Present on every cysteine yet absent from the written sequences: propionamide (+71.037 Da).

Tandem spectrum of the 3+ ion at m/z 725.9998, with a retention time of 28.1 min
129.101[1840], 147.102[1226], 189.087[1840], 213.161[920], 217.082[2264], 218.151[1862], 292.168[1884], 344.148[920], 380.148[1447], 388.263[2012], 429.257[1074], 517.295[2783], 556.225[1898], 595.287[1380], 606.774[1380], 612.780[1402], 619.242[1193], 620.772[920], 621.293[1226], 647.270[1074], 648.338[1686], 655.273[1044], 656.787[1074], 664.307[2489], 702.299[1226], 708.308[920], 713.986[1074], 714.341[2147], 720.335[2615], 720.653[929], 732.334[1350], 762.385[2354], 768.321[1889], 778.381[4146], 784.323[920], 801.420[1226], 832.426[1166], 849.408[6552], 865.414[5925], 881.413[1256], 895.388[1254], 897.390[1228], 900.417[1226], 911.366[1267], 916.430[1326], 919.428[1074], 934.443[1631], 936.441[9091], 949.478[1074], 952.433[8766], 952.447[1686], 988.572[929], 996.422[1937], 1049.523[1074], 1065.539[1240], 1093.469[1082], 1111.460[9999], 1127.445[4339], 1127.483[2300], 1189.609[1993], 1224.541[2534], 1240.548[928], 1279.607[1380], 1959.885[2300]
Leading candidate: SEYKM(ox)EIDDLSSNMEAVAK, good
Modified residues: oxidation on M5; Formula: C90H146N22O36S2; Calculated mass: 2174.9712 Da; Precursor mass error: +2.9 ppm; Matched intensity: 38%; Bond coverage: 13 of 18; Measured neutral mass: 2174.978 Da; Order taken from the database: S1-E2, K4-M5, A16-V17, A18-K19
Peaks accounted for:
- y1-18, 129.101
- a2, 189.087
- b2, 217.082
- y2, 218.151
- b3, 380.148
- y4, 388.263
- y5, 517.295
- b10^2, 620.772
- y6, 648.338
- b5, 655.273
- parent-17^3, 720.335
- y7, 762.385
- b6, 784.323
- y8, 849.408
- b7, 897.390
- y9-17, 919.428
- y9, 936.441
- y10, 1049.523
- b9, 1127.445
- b10, 1240.548
- y12, 1279.607
- y17, 1959.885

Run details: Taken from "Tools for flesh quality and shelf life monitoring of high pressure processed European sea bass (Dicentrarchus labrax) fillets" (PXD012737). This sample is of Dicentrarchus labrax origin. Recorded for this sample: run type: pooled QC. Peptides were produced with trypsin as the protease. Measured on TripleTOF 5600.